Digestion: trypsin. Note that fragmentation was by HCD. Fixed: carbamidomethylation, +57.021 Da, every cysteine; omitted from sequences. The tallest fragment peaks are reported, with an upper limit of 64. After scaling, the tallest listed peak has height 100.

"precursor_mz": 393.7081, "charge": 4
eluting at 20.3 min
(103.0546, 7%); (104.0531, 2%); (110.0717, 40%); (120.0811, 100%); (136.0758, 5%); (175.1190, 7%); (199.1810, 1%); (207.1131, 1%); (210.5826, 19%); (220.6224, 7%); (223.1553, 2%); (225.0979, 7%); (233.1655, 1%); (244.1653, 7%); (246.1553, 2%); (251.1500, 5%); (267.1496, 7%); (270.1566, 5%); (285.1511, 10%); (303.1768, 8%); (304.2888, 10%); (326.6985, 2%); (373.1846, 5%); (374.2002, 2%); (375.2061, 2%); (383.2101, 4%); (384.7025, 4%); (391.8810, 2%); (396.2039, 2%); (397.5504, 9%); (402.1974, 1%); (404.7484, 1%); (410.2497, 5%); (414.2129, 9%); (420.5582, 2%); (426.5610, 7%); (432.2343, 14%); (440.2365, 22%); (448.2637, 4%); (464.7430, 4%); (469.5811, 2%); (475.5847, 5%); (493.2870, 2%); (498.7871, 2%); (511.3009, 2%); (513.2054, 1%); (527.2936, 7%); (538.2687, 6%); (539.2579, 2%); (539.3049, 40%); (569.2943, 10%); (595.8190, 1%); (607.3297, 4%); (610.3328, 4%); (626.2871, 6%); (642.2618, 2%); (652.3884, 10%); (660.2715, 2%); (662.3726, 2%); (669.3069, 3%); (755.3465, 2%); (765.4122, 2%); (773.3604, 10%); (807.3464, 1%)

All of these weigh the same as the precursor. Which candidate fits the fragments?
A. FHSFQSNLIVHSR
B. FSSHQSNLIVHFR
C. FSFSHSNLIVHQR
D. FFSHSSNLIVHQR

Option D, FFSHSSNLIVHQR. Looking at matched b and y ions, we get 3 for A, 3 for B, 12 for C and 14 for D.

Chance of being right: 99%
Assigned peaks:
imm H	110.0717
imm F	120.0811
y1	175.1190
y3^2+	220.6224
internal SH	225.0979
a2	267.1496
y4^2+	270.1566
y2	303.1768
y5^2+	326.6985
y10^3+	397.5504
internal SSNL	402.1974
y11^3+	426.5610
y3	440.2365
y12^3+	475.5847
y9^2+	527.2936
y4	539.3049
y10^2+	595.8190
y5	652.3884
b7	807.3464
Apparently also in the isolation window: HLYPVHWAR (3+, m/z 393.55): y2 246.1553, b2 251.1500, b3 414.2129, y3 432.2343, y4 569.2943, b5 610.3328, y6 765.4122